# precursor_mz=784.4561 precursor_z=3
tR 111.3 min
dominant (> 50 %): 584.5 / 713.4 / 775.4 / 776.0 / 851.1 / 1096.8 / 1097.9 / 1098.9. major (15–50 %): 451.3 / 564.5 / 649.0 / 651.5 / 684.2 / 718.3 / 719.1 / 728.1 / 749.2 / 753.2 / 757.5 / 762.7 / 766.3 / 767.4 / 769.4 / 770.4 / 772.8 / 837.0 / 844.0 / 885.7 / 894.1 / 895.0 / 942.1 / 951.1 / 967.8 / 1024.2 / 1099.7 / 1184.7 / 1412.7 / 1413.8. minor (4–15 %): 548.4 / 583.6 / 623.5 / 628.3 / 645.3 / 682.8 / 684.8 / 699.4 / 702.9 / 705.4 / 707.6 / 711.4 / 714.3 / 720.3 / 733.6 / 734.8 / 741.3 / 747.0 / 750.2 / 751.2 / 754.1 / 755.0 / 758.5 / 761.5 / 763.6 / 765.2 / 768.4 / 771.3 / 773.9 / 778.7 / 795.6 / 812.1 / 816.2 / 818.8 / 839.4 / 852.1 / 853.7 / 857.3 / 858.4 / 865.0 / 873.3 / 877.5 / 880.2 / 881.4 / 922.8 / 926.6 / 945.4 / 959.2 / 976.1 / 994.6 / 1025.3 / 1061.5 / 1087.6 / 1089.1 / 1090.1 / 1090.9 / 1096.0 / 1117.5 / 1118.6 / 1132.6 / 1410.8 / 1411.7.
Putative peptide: (tmtpro)-LK(tmtpro)TTDEEFQSLK(tmtpro)
Assignment confidence: confident
Also possible: nothing close
Molecular formula: C87[13C]21H178N18[15N]6O32 | Calculated monoisotopic mass: 2350.3566 Da | Mass error: -4.3 ppm | Share of listed intensity explained: 22% | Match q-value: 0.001 | Species: Homo sapiens
Ions assigned:
584.5 → b5++
851.1 → b9++
713.4 → b7++
451.3 → y1
942.1 → b11-H2O++
651.5 → y3
951.1 → b11++
649.0 → b6++
967.8 → y11++
564.5 → y2
1184.7 → y7
761.5 → y4-H2O
926.6 → y5
645.3 → y11+++

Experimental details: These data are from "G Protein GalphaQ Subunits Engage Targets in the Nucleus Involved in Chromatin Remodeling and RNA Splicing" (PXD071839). The sample under study is from Homo sapiens. Sample conditions: strain: HEK293A; material: cells; extract: streptavidin pulldown of biotinylated proteins; multiplexed conditions: Galphaq(Q209L)-TurboID, Galphaq(wild type)-TurboID, TurboID-CaaX control. Enzyme used for proteolysis: trypsin. The instrument was Orbitrap Fusion, and the fragmentation method was CID. MS2 resolution: low (0.5 m/z tolerance).